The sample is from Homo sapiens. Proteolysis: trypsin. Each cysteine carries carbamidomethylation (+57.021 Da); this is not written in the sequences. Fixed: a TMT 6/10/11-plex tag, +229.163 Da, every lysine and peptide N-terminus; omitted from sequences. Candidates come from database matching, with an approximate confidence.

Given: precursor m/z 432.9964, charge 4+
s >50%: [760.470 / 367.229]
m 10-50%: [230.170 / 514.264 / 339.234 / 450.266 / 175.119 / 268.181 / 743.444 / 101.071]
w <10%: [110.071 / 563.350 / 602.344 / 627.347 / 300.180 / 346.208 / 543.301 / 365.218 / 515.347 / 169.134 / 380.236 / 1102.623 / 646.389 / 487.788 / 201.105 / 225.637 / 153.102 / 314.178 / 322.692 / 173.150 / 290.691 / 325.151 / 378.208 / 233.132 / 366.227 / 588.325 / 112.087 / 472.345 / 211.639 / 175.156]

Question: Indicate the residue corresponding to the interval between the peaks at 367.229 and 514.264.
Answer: That is a gap of 147.035, so it matches methionine (M) with oxidation (residue mass 147.035).

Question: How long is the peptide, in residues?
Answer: 10 amino acid residues.

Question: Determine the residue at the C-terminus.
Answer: Arginine, R.

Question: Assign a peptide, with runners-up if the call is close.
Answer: HM[Oxidation]LQVDPMKR (very strong, 99%)

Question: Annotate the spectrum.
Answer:
m/z 175.119: y1
m/z 760.470: y4
m/z 487.788: y6++
m/z 1102.623: y7
m/z 367.229: b1
m/z 514.264: b2
m/z 627.347: b3
m/z 314.178: b3++
m/z 378.208: b4++
m/z 515.347: y2-NH3
m/z 646.389: y3-NH3
m/z 743.444: y4-NH3
m/z 543.301: y7-NH3++
m/z 450.266: b2-CH4SO
m/z 563.350: b3-CH4SO
m/z 339.234: a1
m/z 101.071: imm. Q
m/z 110.071: imm. H
m/z 112.087: imm. R-NH3
m/z 230.170: intact tag

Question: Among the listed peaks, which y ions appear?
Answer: y1, y4, y6 and y7.

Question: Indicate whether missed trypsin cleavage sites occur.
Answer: missed=1; after K9.